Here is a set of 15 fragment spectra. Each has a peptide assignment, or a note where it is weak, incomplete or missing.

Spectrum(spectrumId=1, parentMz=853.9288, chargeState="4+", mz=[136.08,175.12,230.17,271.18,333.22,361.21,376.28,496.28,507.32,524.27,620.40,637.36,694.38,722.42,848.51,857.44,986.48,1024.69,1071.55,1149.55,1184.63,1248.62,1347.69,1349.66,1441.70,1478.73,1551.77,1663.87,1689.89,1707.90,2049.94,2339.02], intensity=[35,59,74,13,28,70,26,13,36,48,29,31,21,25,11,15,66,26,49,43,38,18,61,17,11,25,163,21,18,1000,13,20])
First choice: [+229.1629]-GPEGPQGPP[+15.9949]GHQGPP[+15.9949]GPDEC[+57.0215]EILDIIMK[+229.1629]
Confidence: 0.30
Alternative assignments: none found
Identified fragments: intact tag at 230.17, y1+ at 376.28, y2+ at 507.32, y3+ at 620.40, y5+ at 848.51, b13+ at 1441.70, b19+ at 2049.94, b21+ at 2339.02

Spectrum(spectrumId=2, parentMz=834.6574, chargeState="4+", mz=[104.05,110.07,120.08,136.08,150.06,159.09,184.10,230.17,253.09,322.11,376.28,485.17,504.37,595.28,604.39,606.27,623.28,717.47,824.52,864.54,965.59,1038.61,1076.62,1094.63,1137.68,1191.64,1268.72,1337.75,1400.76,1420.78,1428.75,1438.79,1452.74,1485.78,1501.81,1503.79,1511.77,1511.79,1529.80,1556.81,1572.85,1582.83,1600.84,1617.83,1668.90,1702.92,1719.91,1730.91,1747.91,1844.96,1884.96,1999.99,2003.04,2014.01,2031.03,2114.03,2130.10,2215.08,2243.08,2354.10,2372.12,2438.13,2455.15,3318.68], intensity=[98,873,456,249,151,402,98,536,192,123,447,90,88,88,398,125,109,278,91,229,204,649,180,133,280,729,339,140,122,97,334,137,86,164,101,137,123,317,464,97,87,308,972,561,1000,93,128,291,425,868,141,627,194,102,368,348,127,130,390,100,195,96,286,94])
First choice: [+229.1629]-TC[+57.0215]DIK[+229.1629]DPSQNINWVVPEGGGGPAYN[+0.9840]GM
Confidence: 0.85
Alternative assignments: none found
Chemical formula: C139[13C]8H225N35[15N]2O47S2
Theoretical neutral mass: 3334.6004 Da
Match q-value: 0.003
Taxon: Homo sapiens
Residues whose order the peaks leave open: T1-D3, I4-K5, P7-Q9, V15-A23, N25-G26
Identified fragments: Imm-M at 104.05, Imm-Y at 136.08, y1+ at 150.06, Imm-W at 159.09, intact tag at 230.17, y3+ at 322.11, y4+ at 485.17, b3+ at 606.27, b5+ at 1076.62, b6+ at 1191.64, b9-H2O+ at 1485.78, b9+ at 1503.79, b10+ at 1617.83, a11+ at 1702.92, b11+ at 1730.91, b12+ at 1844.96, a13+ at 2003.04, b13-NH3+ at 2014.01, b13+ at 2031.03, b14+ at 2130.10

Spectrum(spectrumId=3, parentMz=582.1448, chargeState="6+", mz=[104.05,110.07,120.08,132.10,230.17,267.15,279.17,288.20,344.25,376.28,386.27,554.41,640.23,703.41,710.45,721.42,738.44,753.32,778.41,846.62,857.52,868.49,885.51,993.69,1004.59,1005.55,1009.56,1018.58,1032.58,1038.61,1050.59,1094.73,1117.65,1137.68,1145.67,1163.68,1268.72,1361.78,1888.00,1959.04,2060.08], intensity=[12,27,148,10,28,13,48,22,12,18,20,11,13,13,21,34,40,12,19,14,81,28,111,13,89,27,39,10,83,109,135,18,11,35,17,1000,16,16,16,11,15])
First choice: [+229.1629]-LVRPEVDVMC[+57.0215]TAFHDNEETFLK[+229.1629]K[+229.1629] with a sodium ion in place of a proton (+21.982 Da) (unlocalised)
Confidence: 0.40
Alternative assignments: none found
Identified fragments: Imm-M at 104.05, Imm-H at 110.07, Imm-F at 120.08, intact tag at 230.17, y1+ at 376.28, y3+ at 846.62, y4+ at 993.69, b7+ at 1038.61, y5+ at 1094.73, b8+ at 1137.68, b9+ at 1268.72, y11+ at 1888.00, y12+ at 1959.04, y13+ at 2060.08

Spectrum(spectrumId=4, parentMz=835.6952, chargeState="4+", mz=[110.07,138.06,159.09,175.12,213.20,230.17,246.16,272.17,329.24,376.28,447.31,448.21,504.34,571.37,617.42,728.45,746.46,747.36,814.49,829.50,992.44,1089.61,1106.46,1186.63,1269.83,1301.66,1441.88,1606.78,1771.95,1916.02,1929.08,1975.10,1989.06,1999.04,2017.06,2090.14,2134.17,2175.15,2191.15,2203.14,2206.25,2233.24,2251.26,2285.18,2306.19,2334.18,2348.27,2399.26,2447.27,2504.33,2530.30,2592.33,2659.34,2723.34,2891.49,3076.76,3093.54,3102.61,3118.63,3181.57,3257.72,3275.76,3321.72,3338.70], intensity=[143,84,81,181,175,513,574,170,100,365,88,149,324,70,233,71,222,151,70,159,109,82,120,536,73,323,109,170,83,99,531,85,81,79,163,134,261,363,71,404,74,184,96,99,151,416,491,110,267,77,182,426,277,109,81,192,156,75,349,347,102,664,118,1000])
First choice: [+229.1629]-VIETNREN[+0.9840]DK[+229.1629]QETWMLM[+15.9949]ELQK[+229.1629]
Confidence: 0.60
Alternative assignments: [+229.1629]-VIETN[+0.9840]RENDK[+229.1629]QETWMLM[+15.9949]ELQK[+229.1629] (confidence 0.20); [+229.1629]-VIETN[+0.9840]RENDK[+229.1629]QETWM[+15.9949]LMELQK[+229.1629] (confidence 0.10)
Localization is not certain.
Taxon: Homo sapiens
Identified fragments, taking the likeliest candidate: Imm-W at 159.09, intact tag at 230.17, b1+ at 329.24, y1+ at 376.28, y2+ at 504.34, b3+ at 571.37, y3+ at 617.42, y4-H2O+ at 728.45, y4+ at 746.46, y5-CH4SO+ at 829.50, b8+ at 1186.63, b9+ at 1301.66, b12+ at 1916.02, a13+ at 1989.06, b13-H2O+ at 1999.04, b13+ at 2017.06, y13-CH4SO+ at 2090.14, a14+ at 2175.15, b14+ at 2203.14, a15+ at 2306.19, b15+ at 2334.18, b16+ at 2447.27, b17-CH4SO+ at 2530.30, b18-CH4SO+ at 2659.34, b18+ at 2723.34

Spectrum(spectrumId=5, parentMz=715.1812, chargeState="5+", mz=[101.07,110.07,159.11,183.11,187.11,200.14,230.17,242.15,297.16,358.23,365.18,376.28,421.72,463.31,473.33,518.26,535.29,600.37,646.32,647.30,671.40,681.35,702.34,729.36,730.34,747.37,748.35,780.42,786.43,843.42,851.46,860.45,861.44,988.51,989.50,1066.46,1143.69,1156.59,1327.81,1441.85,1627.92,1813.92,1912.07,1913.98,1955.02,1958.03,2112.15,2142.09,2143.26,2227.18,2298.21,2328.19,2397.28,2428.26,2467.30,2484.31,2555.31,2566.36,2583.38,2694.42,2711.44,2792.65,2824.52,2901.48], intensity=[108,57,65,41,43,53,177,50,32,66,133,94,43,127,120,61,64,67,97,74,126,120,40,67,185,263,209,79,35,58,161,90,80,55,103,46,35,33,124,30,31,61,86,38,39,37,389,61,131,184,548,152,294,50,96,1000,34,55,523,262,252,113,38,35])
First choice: [+229.1629]-QC[+57.0215]QTLQVSVADAEQ[+0.9840]RGENALK[+229.1629]DAHSK[+229.1629]
Confidence: 0.35
Alternative assignments: [+229.1629]-QC[+57.0215]QTLQVSVADAEQRGEN[+0.9840]ALK[+229.1629]DAHSK[+229.1629] (confidence 0.30); [+229.1629]-QC[+57.0215]QTLQVSVADAEQRGENALK[+229.1629]DAHSK[+229.1629] via the M+1 peak (confidence 0.15); [+229.1629]-QC[+57.0215]QTLQ[+0.9840]VSVADAEQRGENALK[+229.1629]DAHSK[+229.1629] (confidence 0.05)
Taxon: Homo sapiens
Identified fragments, taking the likeliest candidate: Imm-Q at 101.07, Imm-H at 110.07, intact tag at 230.17, b1+ at 358.23, y1+ at 376.28, y2+ at 463.31, b2+ at 518.26, y3+ at 600.37, b3+ at 646.32, y4+ at 671.40, b4-H2O+ at 729.36, b4-NH3+ at 730.34, b4+ at 747.37, y5+ at 786.43, b5-NH3+ at 843.42, b5+ at 860.45, b6+ at 988.51, y6+ at 1143.69, b8-H2O+ at 1156.59, y8+ at 1327.81, y9+ at 1441.85, y11+ at 1627.92, y19-H2O+ at 2467.30, y20-H2O+ at 2566.36, y21-H2O+ at 2694.42, b22+ at 2901.48

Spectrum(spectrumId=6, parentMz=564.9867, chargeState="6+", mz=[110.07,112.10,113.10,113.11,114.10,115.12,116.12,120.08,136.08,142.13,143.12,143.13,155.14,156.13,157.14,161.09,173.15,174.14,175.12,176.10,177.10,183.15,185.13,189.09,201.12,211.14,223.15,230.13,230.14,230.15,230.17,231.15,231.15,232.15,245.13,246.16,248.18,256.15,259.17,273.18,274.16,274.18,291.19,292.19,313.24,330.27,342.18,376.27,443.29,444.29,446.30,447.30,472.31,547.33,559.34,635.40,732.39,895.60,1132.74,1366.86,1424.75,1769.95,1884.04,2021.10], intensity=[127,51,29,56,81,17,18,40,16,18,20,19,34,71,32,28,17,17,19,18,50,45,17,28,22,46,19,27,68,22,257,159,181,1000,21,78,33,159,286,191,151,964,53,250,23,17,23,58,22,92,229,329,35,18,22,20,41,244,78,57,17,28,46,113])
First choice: TSNK[+229.1629]PLMIIHHLDEC[+57.0215]PHSQALK[+229.1629]K[+229.1629]
Confidence: 0.90
Alternative assignments: none found
Chemical formula: C141[13C]12H253N38[15N]3O40S2
Theoretical neutral mass: 3383.8779 Da
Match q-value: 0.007
Taxon: Homo sapiens
Residues whose order the peaks leave open: T1-S2, N3-H10, L12-C15, S18-K22
Identified fragments: Imm-H at 110.07, a2+ at 161.09, b2+ at 189.09, intact tag at 230.17, y1+ at 376.27, y7++ at 635.40, y6+ at 1132.74, y8+ at 1366.86, y12+ at 1884.04, y13+ at 2021.10

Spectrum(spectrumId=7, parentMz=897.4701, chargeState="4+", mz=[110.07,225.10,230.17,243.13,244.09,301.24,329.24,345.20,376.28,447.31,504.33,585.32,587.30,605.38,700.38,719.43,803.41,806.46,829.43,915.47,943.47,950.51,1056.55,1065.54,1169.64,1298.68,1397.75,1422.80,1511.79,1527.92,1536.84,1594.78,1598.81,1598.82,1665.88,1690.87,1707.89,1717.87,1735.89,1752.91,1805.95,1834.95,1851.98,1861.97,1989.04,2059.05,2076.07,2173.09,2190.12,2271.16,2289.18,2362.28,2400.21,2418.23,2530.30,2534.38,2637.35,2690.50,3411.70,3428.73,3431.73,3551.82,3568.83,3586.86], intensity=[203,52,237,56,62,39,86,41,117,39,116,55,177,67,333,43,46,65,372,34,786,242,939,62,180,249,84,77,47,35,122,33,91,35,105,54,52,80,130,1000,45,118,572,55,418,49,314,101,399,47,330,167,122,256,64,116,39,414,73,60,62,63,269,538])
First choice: [+229.1629]-DQNLENLIEVNSHVSENK[+229.1629]N[+0.9840]GSSNTGAK[+229.1629]
Confidence: 0.99
Alternative assignments: none found
Chemical formula: C141[13C]12H251N40[15N]3O55
Theoretical neutral mass: 3585.8479 Da
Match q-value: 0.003
Taxon: Homo sapiens
Residues whose order the peaks leave open: Q2-N3, G20-S21
Identified fragments: Imm-H at 110.07, internal SH at 225.10, intact tag at 230.17, internal LE at 243.13, internal EN at 244.09, b1+ at 345.20, y1+ at 376.28, y2+ at 447.31, y3+ at 504.33, b3+ at 587.30, y4+ at 605.38, b4+ at 700.38, y5+ at 719.43, y6+ at 806.46, b5+ at 829.43, a6+ at 915.47, b6+ at 943.47, y8+ at 950.51, b7+ at 1056.55, y9+ at 1065.54, b8+ at 1169.64, b9+ at 1298.68, b10+ at 1397.75, y10+ at 1422.80, b11+ at 1511.79, y11+ at 1536.84, b12+ at 1598.82, y12+ at 1665.88, a13+ at 1707.89, b13-H2O+ at 1717.87, b13+ at 1735.89, y13+ at 1752.91, b14+ at 1834.95, y14+ at 1851.98, y15+ at 1989.04, y16-NH3+ at 2059.05, y16+ at 2076.07, y17-NH3+ at 2173.09, y17+ at 2190.12, y18-H2O+ at 2271.16, y18+ at 2289.18, y19-H2O+ at 2400.21, y19+ at 2418.23, b19+ at 2637.35, precursor+ at 3586.86

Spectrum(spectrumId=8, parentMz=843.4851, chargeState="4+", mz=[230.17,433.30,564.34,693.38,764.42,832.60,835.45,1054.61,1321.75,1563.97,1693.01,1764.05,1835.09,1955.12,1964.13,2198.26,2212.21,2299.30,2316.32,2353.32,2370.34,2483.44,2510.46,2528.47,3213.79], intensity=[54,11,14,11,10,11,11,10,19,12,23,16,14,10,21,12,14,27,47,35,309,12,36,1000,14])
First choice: [+229.1629]-LIAINANDPEASK[+229.1629]FHDIDDVK[+229.1629]K[+229.1629] via the M+1 peak
Confidence: 0.60
Alternative assignments: none found
Identified fragments: intact tag at 230.17, y3+ at 832.60, b8+ at 1054.61, y14-NH3+ at 2299.30, y14+ at 2316.32

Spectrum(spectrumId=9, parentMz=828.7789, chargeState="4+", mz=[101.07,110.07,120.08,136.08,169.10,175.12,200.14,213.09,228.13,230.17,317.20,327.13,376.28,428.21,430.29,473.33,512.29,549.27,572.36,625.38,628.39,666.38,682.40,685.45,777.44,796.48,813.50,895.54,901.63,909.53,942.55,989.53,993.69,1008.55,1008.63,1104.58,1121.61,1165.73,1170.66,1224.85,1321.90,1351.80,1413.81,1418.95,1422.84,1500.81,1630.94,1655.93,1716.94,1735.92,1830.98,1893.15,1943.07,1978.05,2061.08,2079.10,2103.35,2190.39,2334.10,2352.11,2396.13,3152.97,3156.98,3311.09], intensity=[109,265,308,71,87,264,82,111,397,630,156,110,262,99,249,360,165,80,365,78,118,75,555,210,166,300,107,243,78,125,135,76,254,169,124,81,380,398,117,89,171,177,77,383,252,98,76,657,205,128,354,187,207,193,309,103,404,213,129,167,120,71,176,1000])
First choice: [+229.1629]-SLPTPAVLLSPTK[+229.1629]EPPPLLAK[+229.1629]PK[+229.1629] via the M+1 peak
Confidence: 0.99
Alternative assignments: none found
Chemical formula: C145[13C]16H272N30[15N]4O38
Theoretical neutral mass: 3310.0815 Da
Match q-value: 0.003
Taxon: Homo sapiens
Residues whose order the peaks leave open: P3-T4, P5-A6, P11-E14, P17-L19, A20-K21
Identified fragments: intact tag at 230.17, b1+ at 317.20, y1+ at 376.28, b2+ at 430.29, y2+ at 473.33, b4+ at 628.39, b6+ at 796.48, b7+ at 895.54, y4+ at 901.63, b8+ at 1008.63, y7+ at 1224.85, y8+ at 1321.90, y9+ at 1418.95, b14+ at 1893.15, y13+ at 2103.35, y14+ at 2190.39, precursor+ at 3311.09

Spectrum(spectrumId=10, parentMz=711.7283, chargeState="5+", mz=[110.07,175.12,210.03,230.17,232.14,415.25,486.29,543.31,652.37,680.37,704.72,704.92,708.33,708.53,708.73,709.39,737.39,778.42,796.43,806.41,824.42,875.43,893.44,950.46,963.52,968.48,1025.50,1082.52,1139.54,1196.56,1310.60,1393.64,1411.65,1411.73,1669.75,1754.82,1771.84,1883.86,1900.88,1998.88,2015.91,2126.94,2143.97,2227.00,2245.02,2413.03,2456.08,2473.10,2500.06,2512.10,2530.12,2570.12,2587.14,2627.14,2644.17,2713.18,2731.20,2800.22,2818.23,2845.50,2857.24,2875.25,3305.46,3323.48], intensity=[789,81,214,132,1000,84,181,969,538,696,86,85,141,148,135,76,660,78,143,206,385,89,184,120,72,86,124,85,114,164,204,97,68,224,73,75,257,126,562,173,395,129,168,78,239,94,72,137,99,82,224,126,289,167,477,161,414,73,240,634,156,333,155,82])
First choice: [+229.1629]-NAAGHGSSGGGGGNTQDEC[+57.0215]AEYREQMK[+229.1629]N[+0.9840]GR
Confidence: 0.98
Alternative assignments: none found
Chemical formula: C135[13C]8H226N46[15N]2O54S2
Theoretical neutral mass: 3553.6064 Da
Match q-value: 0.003
Taxon: Homo sapiens
Residues whose order the peaks leave open: N1-A2, A20-E21, Y22-E24, Q25-N28
Identified fragments: Imm-H at 110.07, y1+ at 175.12, intact tag at 230.17, y2+ at 232.14, b2+ at 415.25, b3+ at 486.29, b4+ at 543.31, a5+ at 652.37, b5+ at 680.37, precursor-NH3^5 at 708.33, precursor-NH3^5 isotope at 708.53, precursor-NH3^5 2nd isotope at 708.73, a6+ at 709.39, b6+ at 737.39, a7+ at 796.43, y11++ at 806.41, b7+ at 824.42, b8-H2O+ at 893.44, b9-H2O+ at 950.46, y6+ at 963.52, b9+ at 968.48, b10+ at 1025.50, b11+ at 1082.52, b12+ at 1139.54, b13+ at 1196.56, b14+ at 1310.60, b15-H2O+ at 1393.64, b15+ at 1411.65, y9+ at 1411.73, y12-NH3+ at 1754.82, y12+ at 1771.84, y13-NH3+ at 1883.86, y13+ at 1900.88, y14-NH3+ at 1998.88, y14+ at 2015.91, y15-NH3+ at 2126.94, y15+ at 2143.97, y16-H2O+ at 2227.00, y16+ at 2245.02, y19-NH3+ at 2456.08, y19+ at 2473.10, y20-H2O+ at 2512.10, y20+ at 2530.12, y21-NH3+ at 2570.12, y21+ at 2587.14, y22-NH3+ at 2627.14, y22+ at 2644.17, y23-H2O+ at 2713.18, y23+ at 2731.20, y24-H2O+ at 2800.22, y24+ at 2818.23, y25-H2O+ at 2857.24, y25+ at 2875.25, b28-H2O+ at 3305.46, b28+ at 3323.48

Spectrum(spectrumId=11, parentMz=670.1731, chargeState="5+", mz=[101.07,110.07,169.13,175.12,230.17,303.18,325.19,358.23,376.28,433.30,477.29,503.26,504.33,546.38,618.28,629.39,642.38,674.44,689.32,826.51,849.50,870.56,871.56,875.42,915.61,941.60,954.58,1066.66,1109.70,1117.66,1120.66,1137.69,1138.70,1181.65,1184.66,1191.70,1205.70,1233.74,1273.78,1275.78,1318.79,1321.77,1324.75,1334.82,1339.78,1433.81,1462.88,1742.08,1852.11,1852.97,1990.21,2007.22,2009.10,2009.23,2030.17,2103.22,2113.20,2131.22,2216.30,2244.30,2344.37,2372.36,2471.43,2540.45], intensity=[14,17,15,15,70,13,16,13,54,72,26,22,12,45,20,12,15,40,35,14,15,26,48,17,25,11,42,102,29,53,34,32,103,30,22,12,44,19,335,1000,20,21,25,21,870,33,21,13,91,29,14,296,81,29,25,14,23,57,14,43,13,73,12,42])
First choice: [+229.1629]-AEIENIK[+229.1629]K[+229.1629]QC[+57.0215]QTLQVSVADAEQR via the M+1 peak
Confidence: 0.90
Alternative assignments: none found
Chemical formula: C134[13C]12H248N37[15N]3O46S
Theoretical neutral mass: 3344.8331 Da
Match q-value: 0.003
Taxon: Homo sapiens
Residues whose order the peaks leave open: A1-Q9, C10-Q11, S16-V17, A20-E21
Identified fragments: Imm-Q at 101.07, y1+ at 175.12, intact tag at 230.17, y2+ at 303.18, y4+ at 503.26, y5+ at 618.28, y6+ at 689.32, y8+ at 875.42, b9+ at 1742.08, b11+ at 2030.17, a12+ at 2103.22, b12-H2O+ at 2113.20, b12+ at 2131.22, a13+ at 2216.30, b13+ at 2244.30, a14+ at 2344.37, b14+ at 2372.36, b15+ at 2471.43, b16-H2O+ at 2540.45

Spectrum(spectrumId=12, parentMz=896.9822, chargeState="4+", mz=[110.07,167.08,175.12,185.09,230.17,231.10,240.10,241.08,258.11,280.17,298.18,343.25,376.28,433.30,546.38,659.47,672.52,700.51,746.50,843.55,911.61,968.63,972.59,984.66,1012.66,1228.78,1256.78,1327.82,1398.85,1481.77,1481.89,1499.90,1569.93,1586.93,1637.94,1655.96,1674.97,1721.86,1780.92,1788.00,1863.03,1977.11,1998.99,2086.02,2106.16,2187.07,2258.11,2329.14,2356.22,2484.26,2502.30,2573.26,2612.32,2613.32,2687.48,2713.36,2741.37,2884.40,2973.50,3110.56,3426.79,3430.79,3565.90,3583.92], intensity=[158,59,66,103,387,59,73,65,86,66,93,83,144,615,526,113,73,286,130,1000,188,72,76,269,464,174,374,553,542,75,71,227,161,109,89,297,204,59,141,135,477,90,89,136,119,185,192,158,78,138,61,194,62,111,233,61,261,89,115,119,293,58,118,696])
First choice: [+229.1629]-LK[+229.1629]PNTPFAATSSMGLETEEQEPSIIGK[+229.1629] and a sodium ion in place of a proton (+21.982 Da), position not fixed by the fragments
Confidence: 0.90
Alternative assignments: none found
Taxon: Homo sapiens
Identified fragments: internal PS-H2O at 167.08, internal PS at 185.09, intact tag at 230.17, internal ET at 231.10, internal QE-H2O at 240.10, internal QE at 258.11, internal PSI-H2O at 280.17, internal PSI at 298.18, b1+ at 343.25, y1+ at 376.28, y2+ at 433.30, y3+ at 546.38, y4+ at 659.47, a2+ at 672.52, b2+ at 700.51, y5+ at 746.50, y6+ at 843.55, b4+ at 911.61, y7+ at 972.59, a5+ at 984.66, b5+ at 1012.66, a7+ at 1228.78, b7+ at 1256.78, b8+ at 1327.82, b9+ at 1398.85, y11+ at 1481.77, b10-H2O+ at 1481.89, b10+ at 1499.90, b11+ at 1586.93, b12-H2O+ at 1655.96, y14+ at 1780.92, y16+ at 1998.99, y17+ at 2086.02, y18+ at 2187.07, y19+ at 2258.11, y20+ at 2329.14, y22+ at 2573.26, b20+ at 2613.32

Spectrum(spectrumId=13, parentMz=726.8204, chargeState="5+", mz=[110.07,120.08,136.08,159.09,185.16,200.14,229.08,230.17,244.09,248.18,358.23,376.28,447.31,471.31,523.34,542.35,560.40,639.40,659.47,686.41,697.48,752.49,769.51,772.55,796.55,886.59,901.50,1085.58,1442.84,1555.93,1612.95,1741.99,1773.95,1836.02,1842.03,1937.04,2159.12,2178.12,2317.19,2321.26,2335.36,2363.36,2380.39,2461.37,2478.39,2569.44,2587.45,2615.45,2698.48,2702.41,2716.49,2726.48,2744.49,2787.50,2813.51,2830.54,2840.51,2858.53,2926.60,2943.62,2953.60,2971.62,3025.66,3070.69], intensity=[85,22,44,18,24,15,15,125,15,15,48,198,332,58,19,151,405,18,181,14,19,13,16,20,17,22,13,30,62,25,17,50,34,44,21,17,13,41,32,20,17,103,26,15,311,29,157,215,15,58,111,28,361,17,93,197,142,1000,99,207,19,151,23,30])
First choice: [+229.1629]-QLAPIW[+31.9898]DK[+229.1629]LGETYK[+229.1629]DHENIVIAK[+229.1629]
Confidence: 0.90
Alternative assignments: none found
Chemical formula: C155[13C]16H273N35[15N]4O46
Theoretical neutral mass: 3629.0640 Da
Taxon: Homo sapiens
Residues whose order the peaks leave open: W6-D7, T12-K14
Identified fragments: Imm-H at 110.07, Imm-Y at 136.08, Imm-W at 159.09, intact tag at 230.17, internal EN at 244.09, b1+ at 358.23, y1+ at 376.28, y2+ at 447.31, b2+ at 471.31, b3+ at 542.35, y3+ at 560.40, b4+ at 639.40, y4+ at 659.47, b5+ at 752.49, y5+ at 772.55, y6+ at 886.59, internal PIW[+31.9898]DK[+229.1629] at 901.50, b7+ at 1085.58, b8+ at 1442.84, b9+ at 1555.93, b10+ at 1612.95, b11+ at 1741.99, a14+ at 2335.36, b14+ at 2363.36, b15-NH3+ at 2461.37, b15+ at 2478.39, a16+ at 2587.45, b16+ at 2615.45, a17+ at 2716.49, b17-H2O+ at 2726.48, b17+ at 2744.49, a18+ at 2830.54, b18-H2O+ at 2840.51, b18+ at 2858.53, a19+ at 2943.62, b19-H2O+ at 2953.60, b19+ at 2971.62, b20+ at 3070.69

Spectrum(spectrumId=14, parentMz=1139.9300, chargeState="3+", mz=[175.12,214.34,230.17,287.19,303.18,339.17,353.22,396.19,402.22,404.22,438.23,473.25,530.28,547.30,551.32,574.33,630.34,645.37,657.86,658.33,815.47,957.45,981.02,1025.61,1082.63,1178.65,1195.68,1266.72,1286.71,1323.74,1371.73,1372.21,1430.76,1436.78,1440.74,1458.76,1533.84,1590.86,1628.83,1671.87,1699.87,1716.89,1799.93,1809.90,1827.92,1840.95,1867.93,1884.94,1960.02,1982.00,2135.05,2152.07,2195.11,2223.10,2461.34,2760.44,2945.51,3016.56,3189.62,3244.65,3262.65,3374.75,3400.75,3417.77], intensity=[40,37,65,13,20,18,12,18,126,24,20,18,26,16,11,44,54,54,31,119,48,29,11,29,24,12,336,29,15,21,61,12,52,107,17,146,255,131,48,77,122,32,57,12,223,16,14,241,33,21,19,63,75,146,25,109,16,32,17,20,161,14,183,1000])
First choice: [+229.1629]-GDAGQP[+15.9949]GEK[+229.1629]GSP[+15.9949]GAQGPP[+15.9949]GAP[+15.9949]GPLGIAGITGAR
Confidence: 0.70
Alternative assignments: none found
Identified fragments: y1+ at 175.12, intact tag at 230.17, b1+ at 287.19, y3+ at 303.18, internal PP[+15.9949]GA at 339.17, internal QGPP[+15.9949] at 396.19, b2+ at 402.22, y4+ at 404.22, internal P[+15.9949]GPLG at 438.23, b3+ at 473.25, b4+ at 530.28, internal P[+15.9949]GPLGI at 551.32, y6+ at 574.33, a5+ at 630.34, y7+ at 645.37, b9++ at 657.86, b5+ at 658.33, y9+ at 815.47, b8+ at 957.45, y11+ at 1025.61, y12+ at 1082.63, y13-NH3+ at 1178.65, y13+ at 1195.68, y14+ at 1266.72, y15+ at 1323.74, b10+ at 1371.73, y28-NH3++ at 1372.21, a11+ at 1430.76, y16+ at 1436.78, b11-H2O+ at 1440.74, b11+ at 1458.76, y17+ at 1533.84, y18+ at 1590.86, b13+ at 1628.83, a14+ at 1671.87, b14+ at 1699.87, a15+ at 1799.93, b15-H2O+ at 1809.90, b15+ at 1827.92, b16-NH3+ at 1867.93, b16+ at 1884.94, y22+ at 1960.02, b17+ at 1982.00, b19-NH3+ at 2135.05, b19+ at 2152.07, a20+ at 2195.11, b20+ at 2223.10, y25+ at 2461.34, y28+ at 2760.44, y30+ at 2945.51, y31+ at 3016.56, precursor+ at 3417.77

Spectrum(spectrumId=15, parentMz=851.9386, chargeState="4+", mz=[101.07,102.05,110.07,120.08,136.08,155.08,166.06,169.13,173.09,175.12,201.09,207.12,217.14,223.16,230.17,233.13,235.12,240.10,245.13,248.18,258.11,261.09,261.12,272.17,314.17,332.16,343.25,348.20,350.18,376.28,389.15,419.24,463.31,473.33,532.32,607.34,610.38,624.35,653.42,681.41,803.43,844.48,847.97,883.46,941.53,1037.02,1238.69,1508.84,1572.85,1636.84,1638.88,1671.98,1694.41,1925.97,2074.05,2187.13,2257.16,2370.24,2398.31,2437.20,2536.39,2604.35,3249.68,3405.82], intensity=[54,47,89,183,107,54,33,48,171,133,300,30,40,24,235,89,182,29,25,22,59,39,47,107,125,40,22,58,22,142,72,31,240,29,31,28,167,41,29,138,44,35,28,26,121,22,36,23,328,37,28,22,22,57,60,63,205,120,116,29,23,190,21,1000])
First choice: AELMEQVPHIALFC[+57.0215]QENRPSIPYAFSK[+229.1629]
Confidence: 0.99
Alternative assignments: none found
Chemical formula: C151[13C]4H239N38[15N]O43S2
Theoretical neutral mass: 3403.7260 Da
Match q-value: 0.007
Taxon: Homo sapiens
Residues whose order the peaks leave open: A1-E2, M4-V7, P8-H9, A11-L12, C14-E16, N17-R18, P19-I21
Identified fragments: Imm-Q at 101.07, Imm-E at 102.05, Imm-H at 110.07, Imm-F at 120.08, Imm-Y at 136.08, a2+ at 173.09, b2+ at 201.09, internal PH-CO at 207.12, internal LM-CO at 217.14, intact tag at 230.17, internal PY-CO at 233.13, internal PH at 235.12, internal EQ-H2O at 240.10, internal LM at 245.13, internal EQ at 258.11, internal ME at 261.09, internal PY at 261.12, b3+ at 314.17, internal PYA at 332.16, internal PHI at 348.20, y1+ at 376.28, internal MEQ at 389.15, internal PHIA at 419.24, y2+ at 463.31, internal PHIAL at 532.32, y3+ at 610.38, y4+ at 681.41, y5+ at 844.48, y6+ at 941.53, y15++ at 1037.02, y9+ at 1238.69, y11+ at 1508.84, y14+ at 1925.97, y17+ at 2257.16, y18+ at 2370.24, y20+ at 2604.35

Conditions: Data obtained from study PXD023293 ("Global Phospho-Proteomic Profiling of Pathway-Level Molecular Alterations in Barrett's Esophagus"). Source organism: Homo sapiens. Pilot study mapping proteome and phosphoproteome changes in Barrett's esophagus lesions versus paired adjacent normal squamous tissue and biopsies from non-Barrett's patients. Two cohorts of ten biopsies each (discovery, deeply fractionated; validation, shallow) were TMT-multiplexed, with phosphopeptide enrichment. Digestion protease: trypsin. The mass spectrometer used for acquisition was Q Exactive HF-X. Note that fragments of known charge are reported as if singly charged.